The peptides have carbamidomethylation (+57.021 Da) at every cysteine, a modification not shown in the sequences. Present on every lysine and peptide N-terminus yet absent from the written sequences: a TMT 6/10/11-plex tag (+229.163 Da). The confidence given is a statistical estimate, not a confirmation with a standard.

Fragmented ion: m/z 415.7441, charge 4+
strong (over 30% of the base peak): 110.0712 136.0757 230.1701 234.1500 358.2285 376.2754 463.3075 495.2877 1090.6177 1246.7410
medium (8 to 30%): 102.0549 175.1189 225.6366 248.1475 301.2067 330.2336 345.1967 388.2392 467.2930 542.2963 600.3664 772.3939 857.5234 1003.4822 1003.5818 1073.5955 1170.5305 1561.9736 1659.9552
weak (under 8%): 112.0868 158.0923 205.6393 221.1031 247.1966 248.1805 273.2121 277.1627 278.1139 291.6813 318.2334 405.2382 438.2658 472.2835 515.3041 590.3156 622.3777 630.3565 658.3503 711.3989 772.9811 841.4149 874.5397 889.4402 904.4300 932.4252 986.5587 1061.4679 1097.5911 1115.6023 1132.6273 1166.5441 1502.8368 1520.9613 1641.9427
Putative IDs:
- AQVEEEGKRR	fairly confident, 90%
PTMs: only the fixed ones
Monoisotopic mass: 1658.9470 Da
Error: +0.2 ppm
Backbone bonds with an ion: 5 of 9
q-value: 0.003
From protein: Envoplakin (EVPL, Q92817)
Residues: 977-986
Organism: Homo sapiens
Residues the ladder does not order: Q2-V3, E6-R9
Peak annotations: imm(E) 102.0549; imm(R-17) 112.0868; y1-17 158.0923; y1 175.1189; cleaved tag 230.1701; a1 273.2121; b1 301.2067; y5 874.5397; y6-17 986.5587; y6 1003.5818; y7-17 1115.6023; y7 1132.6273; prec 1659.9552

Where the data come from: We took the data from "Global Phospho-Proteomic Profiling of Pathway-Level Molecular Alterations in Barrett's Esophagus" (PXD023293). organism=Homo sapiens. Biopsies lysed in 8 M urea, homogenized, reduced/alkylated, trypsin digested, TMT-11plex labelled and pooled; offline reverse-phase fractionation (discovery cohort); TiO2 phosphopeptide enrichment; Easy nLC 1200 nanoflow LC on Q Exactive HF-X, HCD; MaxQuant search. Sample details: material: esophageal biopsy; multiplexed: Barrett's esophagus, paired adjacent normal and non-Barrett's control biopsies. Enzyme: trypsin. Data were collected on Q Exactive HF-X. Peaks come from MaxQuant's processed lists, in which most multiply charged fragments are given as 1+.